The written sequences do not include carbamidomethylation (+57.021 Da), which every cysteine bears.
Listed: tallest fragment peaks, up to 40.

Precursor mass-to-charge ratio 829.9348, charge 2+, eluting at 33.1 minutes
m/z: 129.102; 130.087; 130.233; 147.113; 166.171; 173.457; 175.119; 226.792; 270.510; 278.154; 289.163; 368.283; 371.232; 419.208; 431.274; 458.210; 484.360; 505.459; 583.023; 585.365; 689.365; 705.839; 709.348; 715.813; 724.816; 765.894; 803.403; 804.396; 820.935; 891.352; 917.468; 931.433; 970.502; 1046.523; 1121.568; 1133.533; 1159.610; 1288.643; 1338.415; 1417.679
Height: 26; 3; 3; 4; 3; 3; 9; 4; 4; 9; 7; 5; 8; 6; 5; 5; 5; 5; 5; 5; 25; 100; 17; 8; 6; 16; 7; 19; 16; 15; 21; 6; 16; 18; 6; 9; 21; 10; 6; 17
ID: KLEELELDEQ[+0.9840]QRK, probability 95%; or KLEELELDEQQ[+0.9840]RK, probability 5%
Localization is not certain.
Mods: deamidation on Q10 | Precursor mass error: +1.7 ppm | Share of listed intensity explained: 50% | Bond coverage: 10 of 12 | Protein: Dual specificity mitogen-activated protein kinase kinase 1 (MAP2K1, Q02750) | Taxon: Homo sapiens
Identified fragments (first sequence): 129.102 -> y1-H2O, 130.087 -> y1-NH3, 147.113 -> y1, 371.232 -> b3, 431.274 -> y3, 689.365 -> y5, 709.348 -> y11^2+, 765.894 -> y12^2+, 804.396 -> y6, 820.935 -> precursor-H2O^2+, 917.468 -> y7, 970.502 -> b8, 1046.523 -> y8, 1159.610 -> y9, 1288.643 -> y10, 1417.679 -> y11

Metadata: The sample is from Homo sapiens. The digestion used trypsin. The experiment used HCD for fragmentation.